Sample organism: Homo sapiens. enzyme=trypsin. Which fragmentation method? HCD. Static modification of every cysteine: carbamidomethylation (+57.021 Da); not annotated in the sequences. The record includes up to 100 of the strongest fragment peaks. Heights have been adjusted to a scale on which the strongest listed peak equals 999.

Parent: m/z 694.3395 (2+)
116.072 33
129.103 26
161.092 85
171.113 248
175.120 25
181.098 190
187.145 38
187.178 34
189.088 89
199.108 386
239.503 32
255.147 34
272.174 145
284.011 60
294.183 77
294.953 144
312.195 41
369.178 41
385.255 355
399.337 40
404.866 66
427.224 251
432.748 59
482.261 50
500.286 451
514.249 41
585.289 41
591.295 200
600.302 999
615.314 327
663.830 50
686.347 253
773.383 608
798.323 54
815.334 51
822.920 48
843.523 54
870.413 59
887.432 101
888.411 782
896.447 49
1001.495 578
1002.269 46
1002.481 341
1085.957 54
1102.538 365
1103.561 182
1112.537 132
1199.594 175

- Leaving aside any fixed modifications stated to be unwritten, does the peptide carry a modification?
  Yes: deamidation on N9.

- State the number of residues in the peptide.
  13 residues in total.

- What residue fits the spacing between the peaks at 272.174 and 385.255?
  It works out to 113.081, which fits leucine or isoleucine (L/I) (residue mass 113.084).

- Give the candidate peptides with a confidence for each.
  {"TSPTLDSAN[Deamidated]DLPR": 0.99}

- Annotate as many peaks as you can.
  y1 +R 175.120
y2 +P 272.174
y3 +L 385.255
y4 +D 500.286
y5 +N[Deamidated] 615.314
y6 +A 686.347
y9 +LDS 1001.495
y10 +T 1102.538
y11 +P 1199.594
y11++ 600.302
b2 +TS 189.088
b8 773.383
b9 +N[Deamidated] 888.411
y2-NH3 255.147
y8-H2O 870.413
y11-H2O++ 591.295
b4-H2O 369.178
b5-H2O 482.261
a2 161.092
int. PT-CO 171.113
int. PT-H2O 181.098
int. PT 199.108
int. PTL-H2O 294.183
int. PTL 312.195
int. PTLD 427.224
int. PTLDSA 585.289